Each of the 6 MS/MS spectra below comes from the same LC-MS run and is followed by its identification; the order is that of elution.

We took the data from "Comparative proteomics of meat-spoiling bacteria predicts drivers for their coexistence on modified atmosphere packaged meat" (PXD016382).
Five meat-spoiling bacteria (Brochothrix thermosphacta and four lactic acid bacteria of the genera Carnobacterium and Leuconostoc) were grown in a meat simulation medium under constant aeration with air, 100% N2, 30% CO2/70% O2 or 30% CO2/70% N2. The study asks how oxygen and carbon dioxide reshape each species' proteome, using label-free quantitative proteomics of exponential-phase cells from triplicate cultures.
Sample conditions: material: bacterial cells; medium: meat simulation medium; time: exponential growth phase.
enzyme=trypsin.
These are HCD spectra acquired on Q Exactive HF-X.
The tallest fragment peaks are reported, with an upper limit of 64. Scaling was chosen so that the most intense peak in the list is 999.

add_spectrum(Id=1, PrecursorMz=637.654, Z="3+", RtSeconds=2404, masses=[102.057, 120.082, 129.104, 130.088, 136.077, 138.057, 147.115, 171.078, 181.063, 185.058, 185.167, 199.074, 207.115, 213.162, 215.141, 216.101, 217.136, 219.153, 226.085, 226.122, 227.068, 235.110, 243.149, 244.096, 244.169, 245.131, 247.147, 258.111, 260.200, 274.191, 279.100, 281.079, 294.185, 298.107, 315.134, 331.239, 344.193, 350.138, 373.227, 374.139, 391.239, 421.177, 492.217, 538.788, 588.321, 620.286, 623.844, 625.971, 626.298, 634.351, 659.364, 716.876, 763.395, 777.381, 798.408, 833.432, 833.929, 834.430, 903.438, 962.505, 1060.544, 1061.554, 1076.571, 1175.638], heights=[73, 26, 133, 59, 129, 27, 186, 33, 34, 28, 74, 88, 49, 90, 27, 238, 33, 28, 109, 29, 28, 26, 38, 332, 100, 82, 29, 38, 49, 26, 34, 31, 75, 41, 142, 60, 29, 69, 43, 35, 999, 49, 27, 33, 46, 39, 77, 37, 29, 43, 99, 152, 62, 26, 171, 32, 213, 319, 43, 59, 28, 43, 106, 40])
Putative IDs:
1) NEAYDAAVNKAESTDALK via the M+1 peak [0.99]
Theoretical neutral mass: 1908.9065 Da
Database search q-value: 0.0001
Ion assignments: Imm-E = 102.057, y1-H2O = 129.104, y1-NH3 = 130.088, Imm-Y = 136.077, y1 = 147.115, internal AY-CO = 207.115, a2 = 216.101, b2-H2O = 226.085, b2-NH3 = 227.068, internal AY = 235.110, internal NK = 243.149, b2 = 244.096, internal DAA = 258.111, y2 = 260.200, internal YD = 279.100, b3-NH3 = 298.107, b3 = 315.134, y3 = 331.239, internal AYD = 350.138, internal AYDA = 421.177, y10++ = 538.788, y11++ = 588.321, y12++ = 623.844, y6 = 634.351, y13++ = 659.364, y14++ = 716.876, y7 = 763.395, y15++ = 798.408, y16++ = 833.929, y8 = 834.430, y10 = 1076.571, y11 = 1175.638

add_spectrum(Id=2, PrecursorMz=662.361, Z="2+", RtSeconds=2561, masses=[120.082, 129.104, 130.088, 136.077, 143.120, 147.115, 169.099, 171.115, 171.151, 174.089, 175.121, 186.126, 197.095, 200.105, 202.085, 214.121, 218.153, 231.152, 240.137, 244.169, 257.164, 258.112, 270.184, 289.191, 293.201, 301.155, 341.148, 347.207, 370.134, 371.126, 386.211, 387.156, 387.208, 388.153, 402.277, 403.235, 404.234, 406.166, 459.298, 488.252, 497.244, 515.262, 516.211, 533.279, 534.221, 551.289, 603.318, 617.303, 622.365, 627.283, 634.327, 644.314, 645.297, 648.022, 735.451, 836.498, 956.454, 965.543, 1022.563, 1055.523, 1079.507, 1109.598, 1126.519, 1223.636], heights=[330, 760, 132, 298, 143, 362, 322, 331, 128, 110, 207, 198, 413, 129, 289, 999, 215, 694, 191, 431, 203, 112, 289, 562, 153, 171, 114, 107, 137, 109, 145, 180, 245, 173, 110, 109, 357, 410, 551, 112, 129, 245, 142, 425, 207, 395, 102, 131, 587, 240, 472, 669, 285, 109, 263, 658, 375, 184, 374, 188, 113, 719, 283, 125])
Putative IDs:
1) VNSGETLYGIAAK via the M+1 peak [0.99]
Theoretical neutral mass: 1321.6878 Da
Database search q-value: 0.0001
Ion assignments: y1-H2O = 129.104, y1-NH3 = 130.088, Imm-Y = 136.077, y1 = 147.115, a2 = 186.126, b2-NH3 = 197.095, b2 = 214.121, y2 = 218.153, y3 = 289.191, b3 = 301.155, b4-NH3 = 341.148, internal NSGE = 388.153, y4 = 402.277, y5 = 459.298, y12-H2O++ = 603.318, y6 = 622.365, y7 = 735.451, y8 = 836.498, y9 = 965.543, y10 = 1022.563, y11 = 1109.598, y12 = 1223.636

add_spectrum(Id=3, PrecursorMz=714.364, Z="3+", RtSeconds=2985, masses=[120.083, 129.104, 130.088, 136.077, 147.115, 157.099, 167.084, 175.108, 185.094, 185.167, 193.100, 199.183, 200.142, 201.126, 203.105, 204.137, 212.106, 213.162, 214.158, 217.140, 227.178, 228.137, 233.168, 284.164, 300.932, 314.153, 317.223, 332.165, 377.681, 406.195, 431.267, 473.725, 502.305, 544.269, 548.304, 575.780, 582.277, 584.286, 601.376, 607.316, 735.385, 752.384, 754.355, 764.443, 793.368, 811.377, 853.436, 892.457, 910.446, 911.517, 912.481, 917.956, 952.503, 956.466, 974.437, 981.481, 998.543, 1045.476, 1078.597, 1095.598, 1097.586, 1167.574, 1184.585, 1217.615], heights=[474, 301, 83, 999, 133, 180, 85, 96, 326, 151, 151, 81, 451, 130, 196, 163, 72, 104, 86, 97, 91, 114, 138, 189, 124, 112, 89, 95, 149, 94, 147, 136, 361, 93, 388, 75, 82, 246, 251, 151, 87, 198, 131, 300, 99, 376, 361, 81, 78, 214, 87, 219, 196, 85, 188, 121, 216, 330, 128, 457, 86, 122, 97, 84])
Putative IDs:
1) KYESVM(ox)GYAPSFYVANIGK via the M+1 peak [0.99]
Theoretical neutral mass: 2139.0347 Da
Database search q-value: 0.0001
Ion assignments: Imm-F = 120.083, y1-H2O = 129.104, y1-NH3 = 130.088, Imm-Y = 136.077, y1 = 147.115, internal PS-CO = 157.099, internal PS-H2O = 167.084, internal PS = 185.094, internal NI-CO = 200.142, y2 = 204.137, internal NI = 228.137, y3 = 317.223, internal YAP = 332.165, b6++ = 377.681, b7++ = 406.195, y4 = 431.267, y5 = 502.305, y10++ = 548.304, y6 = 601.376, b5 = 607.316, b6 = 754.355, y7 = 764.443, b7-H2O = 793.368, b7 = 811.377, b8-CH4SO = 910.446, y8 = 911.517, b8 = 974.437, b9-CH4SO = 981.481, y9 = 998.543, b9 = 1045.476, y10 = 1095.598

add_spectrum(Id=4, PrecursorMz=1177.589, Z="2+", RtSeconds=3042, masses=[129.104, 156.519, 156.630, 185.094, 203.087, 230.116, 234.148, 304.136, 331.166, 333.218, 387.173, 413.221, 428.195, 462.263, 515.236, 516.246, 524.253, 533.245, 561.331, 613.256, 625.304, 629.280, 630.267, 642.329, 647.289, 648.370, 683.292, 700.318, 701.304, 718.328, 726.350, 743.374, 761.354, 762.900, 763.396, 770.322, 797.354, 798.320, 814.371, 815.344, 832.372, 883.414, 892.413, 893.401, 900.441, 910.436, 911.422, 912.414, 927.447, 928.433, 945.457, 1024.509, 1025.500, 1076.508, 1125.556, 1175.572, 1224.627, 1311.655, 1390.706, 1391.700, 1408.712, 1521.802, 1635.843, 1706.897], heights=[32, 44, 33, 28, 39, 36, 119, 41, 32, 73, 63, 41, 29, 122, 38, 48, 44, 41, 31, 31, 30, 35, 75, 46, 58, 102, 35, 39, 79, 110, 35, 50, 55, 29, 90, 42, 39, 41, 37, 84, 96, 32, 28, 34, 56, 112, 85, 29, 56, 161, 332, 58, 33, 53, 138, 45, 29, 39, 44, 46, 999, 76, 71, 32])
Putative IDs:
1) AMTTQNANIPSVTNFDSVEVSK via the M+1 peak [0.99]
Theoretical neutral mass: 2352.1267 Da
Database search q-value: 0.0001
Taxon: Leuconostoc gasicomitatum
Ion assignments: y1-H2O = 129.104, internal PS = 185.094, b2 = 203.087, internal TQ = 230.116, y2 = 234.148, b3 = 304.136, internal TTQ = 331.166, y3 = 333.218, b4-H2O = 387.173, internal NANI = 413.221, internal QNAN = 428.195, y4 = 462.263, b5-H2O = 515.236, b5 = 533.245, y5 = 561.331, b6-H2O = 629.280, b6-NH3 = 630.267, b6 = 647.289, y6 = 648.370, b7-H2O = 700.318, b7-NH3 = 701.304, b7 = 718.328, y7 = 763.396, b8-NH3 = 815.344, b8 = 832.372, b9-H2O = 927.447, b9-NH3 = 928.433, b9 = 945.457, y9 = 1024.509, y10 = 1125.556, y11 = 1224.627, y12 = 1311.655, y13-H2O = 1390.706, y13-H2O 13C = 1391.700, y13 = 1408.712, y14 = 1521.802, y15 = 1635.843

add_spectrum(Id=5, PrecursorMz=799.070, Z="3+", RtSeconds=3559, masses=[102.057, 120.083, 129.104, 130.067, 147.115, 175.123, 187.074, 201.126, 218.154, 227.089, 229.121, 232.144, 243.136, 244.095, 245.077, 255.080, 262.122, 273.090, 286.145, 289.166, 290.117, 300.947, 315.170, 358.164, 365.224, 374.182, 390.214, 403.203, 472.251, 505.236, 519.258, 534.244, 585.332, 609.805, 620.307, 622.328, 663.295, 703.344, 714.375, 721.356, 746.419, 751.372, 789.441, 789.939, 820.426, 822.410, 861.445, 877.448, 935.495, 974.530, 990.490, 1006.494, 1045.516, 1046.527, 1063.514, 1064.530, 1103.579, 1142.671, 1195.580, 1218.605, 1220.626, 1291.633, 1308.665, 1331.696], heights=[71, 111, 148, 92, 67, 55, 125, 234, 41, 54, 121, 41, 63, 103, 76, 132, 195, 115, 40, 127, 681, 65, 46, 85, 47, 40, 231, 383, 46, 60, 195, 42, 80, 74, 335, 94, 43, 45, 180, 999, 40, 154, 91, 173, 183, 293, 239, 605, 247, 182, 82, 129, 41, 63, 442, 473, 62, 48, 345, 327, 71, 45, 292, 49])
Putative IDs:
1) DLDKLEFIEDLGEGVTTETGGR via the M+1 peak [0.99]
Theoretical neutral mass: 2393.1598 Da
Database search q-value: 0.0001
Ion assignments: Imm-E = 102.057, Imm-F = 120.083, y1 = 175.123, internal GE = 187.074, a2 = 201.126, b2 = 229.121, y2 = 232.144, internal LE = 243.136, internal GEG = 244.095, internal DLG = 286.145, y3 = 289.166, internal IED = 358.164, y4 = 390.214, internal FIED = 505.236, y5 = 519.258, b5 = 585.332, b10++ = 609.805, y6 = 620.307, y7-H2O = 703.344, b6 = 714.375, y7 = 721.356, y8 = 820.426, b7 = 861.445, y9 = 877.448, b8 = 974.530, y10 = 1006.494, y11 = 1063.514, b9 = 1103.579, b10 = 1218.605, y13 = 1291.633, b11 = 1331.696

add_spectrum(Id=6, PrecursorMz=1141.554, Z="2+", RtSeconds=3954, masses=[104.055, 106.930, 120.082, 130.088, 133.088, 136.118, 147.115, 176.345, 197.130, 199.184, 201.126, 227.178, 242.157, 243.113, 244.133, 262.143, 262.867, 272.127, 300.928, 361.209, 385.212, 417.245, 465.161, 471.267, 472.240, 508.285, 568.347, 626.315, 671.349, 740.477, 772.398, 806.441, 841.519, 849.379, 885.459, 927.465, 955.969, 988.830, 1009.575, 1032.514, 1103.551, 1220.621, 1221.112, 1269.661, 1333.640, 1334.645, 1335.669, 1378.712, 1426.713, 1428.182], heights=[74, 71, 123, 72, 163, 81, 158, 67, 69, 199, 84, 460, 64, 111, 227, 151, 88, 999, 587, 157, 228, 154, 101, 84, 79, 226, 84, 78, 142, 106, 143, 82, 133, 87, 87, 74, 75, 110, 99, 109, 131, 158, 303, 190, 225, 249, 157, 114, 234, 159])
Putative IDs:
1) DGVISDFDVTEAM(ox)LTYFVDK via the M+1 peak [0.99]
Theoretical neutral mass: 2280.0508 Da
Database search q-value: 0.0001
Taxon: Leuconostoc gelidum
Ion assignments: Imm-M = 104.055, Imm-F = 120.082, y1-NH3 = 130.088, y1 = 147.115, internal IS = 201.126, a3 = 244.133, y2 = 262.143, b3 = 272.127, y3 = 361.209, b4 = 385.212, b5 = 472.240, y4 = 508.285, y5 = 671.349, y6 = 772.398, b8 = 849.379, y7 = 885.459, y8 = 1032.514, y9 = 1103.551, y11 = 1333.640, y11 13C = 1334.645